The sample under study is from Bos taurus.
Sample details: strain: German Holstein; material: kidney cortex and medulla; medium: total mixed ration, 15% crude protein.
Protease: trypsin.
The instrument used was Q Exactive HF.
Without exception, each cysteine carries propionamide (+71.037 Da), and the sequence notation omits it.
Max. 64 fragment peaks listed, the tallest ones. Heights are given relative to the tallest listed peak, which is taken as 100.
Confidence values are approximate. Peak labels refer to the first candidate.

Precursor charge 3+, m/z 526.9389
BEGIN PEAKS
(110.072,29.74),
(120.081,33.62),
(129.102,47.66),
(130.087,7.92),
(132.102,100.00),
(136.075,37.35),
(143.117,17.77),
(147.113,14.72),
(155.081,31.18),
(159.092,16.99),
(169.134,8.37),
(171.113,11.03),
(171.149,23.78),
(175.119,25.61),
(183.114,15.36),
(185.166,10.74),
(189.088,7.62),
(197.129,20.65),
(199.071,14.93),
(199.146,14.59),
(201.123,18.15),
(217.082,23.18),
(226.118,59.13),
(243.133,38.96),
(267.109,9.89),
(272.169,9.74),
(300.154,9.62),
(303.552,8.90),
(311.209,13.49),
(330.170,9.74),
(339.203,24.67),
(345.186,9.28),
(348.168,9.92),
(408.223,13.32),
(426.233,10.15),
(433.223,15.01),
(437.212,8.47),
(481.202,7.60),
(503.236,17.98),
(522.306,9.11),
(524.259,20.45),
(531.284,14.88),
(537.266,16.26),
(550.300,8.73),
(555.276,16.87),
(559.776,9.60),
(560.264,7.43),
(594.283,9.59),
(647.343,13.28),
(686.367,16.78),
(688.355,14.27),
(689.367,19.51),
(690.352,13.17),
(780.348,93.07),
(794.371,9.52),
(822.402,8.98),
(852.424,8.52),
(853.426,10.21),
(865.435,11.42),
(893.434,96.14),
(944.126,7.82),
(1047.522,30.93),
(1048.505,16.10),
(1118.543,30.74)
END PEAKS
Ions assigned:
m/z 110.072: imm(H)
m/z 132.102: y1
m/z 143.117: a2
m/z 155.081: int(PG)
m/z 171.113: b2
m/z 183.114: int(LS-H2O)
m/z 189.088: int(SE-CO)
m/z 199.071: int(SE-H2O)
m/z 201.123: int(LS)
m/z 217.082: int(SE)
m/z 226.118: int(PGA)
m/z 243.133: y2-H2O
m/z 267.109: int(EH)
m/z 300.154: b3
m/z 330.170: y3-H2O
m/z 339.203: int(LPGA)
m/z 426.233: int(PGALS)
m/z 437.212: b4
m/z 481.202: int(HLDD)
m/z 522.306: a5
m/z 524.259: b10++
m/z 550.300: b5
m/z 555.276: int(PGALSE)
m/z 559.776: b11++
m/z 686.367: y7
m/z 780.348: b7
m/z 865.435: a8
m/z 893.434: b8
m/z 1047.522: b10
m/z 1118.543: b11
Suggested sequence: AVEHLDDLPGALSEL - secure
Mass error: +0.7 ppm
Intensity explained: 60%
Neutral mass: 1577.795 Da
Cleavage: one end was not made by the enzyme
Order taken from the database: A1-V2, P9-G10, L12-E14